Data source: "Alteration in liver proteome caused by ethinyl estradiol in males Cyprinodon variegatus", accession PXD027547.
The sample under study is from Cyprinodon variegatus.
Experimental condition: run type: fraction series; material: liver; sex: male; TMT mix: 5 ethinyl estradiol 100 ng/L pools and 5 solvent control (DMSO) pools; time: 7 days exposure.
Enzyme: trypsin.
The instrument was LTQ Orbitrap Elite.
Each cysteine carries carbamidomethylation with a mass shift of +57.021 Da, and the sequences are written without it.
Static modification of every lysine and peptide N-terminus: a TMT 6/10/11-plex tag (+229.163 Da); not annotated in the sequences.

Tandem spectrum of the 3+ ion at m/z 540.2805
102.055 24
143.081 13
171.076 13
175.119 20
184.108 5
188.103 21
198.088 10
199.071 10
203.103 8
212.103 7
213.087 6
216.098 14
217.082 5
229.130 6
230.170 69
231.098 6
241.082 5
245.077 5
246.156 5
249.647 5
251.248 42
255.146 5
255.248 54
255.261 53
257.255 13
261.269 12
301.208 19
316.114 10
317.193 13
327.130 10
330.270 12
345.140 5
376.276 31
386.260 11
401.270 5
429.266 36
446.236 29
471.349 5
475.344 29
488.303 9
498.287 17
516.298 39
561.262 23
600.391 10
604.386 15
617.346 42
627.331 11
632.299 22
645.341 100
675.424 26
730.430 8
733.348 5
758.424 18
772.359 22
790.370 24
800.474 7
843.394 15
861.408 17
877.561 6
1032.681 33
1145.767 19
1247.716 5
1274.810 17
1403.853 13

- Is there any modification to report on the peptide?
  No reportable modification.

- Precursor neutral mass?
  1617.820 Da, which is the difference m/z − 1.00728 multiplied by 3.

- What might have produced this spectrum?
  AQSELAGTADEAAR, almost certain

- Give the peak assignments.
  y1+ at 175.12 | y2+ at 246.16 | y3+ at 317.19 | y4+ at 446.24 | y5+ at 561.26 | y6+ at 632.30 | y7+ at 733.35 | y8+ at 790.37 | y9+ at 861.41 | b1+ at 301.21 | b2+ at 429.27 | b3+ at 516.30 | b4+ at 645.34 | b5+ at 758.42 | y2-NH3+ at 229.13 | y8-H2O+ at 772.36 | y9-H2O+ at 843.39 | b3-H2O+ at 498.29 | b4-H2O+ at 627.33 | a2+ at 401.27 | a3+ at 488.30 | a4+ at 617.35 | a5+ at 730.43 | int(ADE) at 316.11 | int(QSE-H2O) at 327.13 | int(QSE) at 345.14 | imm(E) at 102.06 | intact tag at 230.17

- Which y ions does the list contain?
  y1, y2, y3, y4, y5, y6, y7, y8 and y9.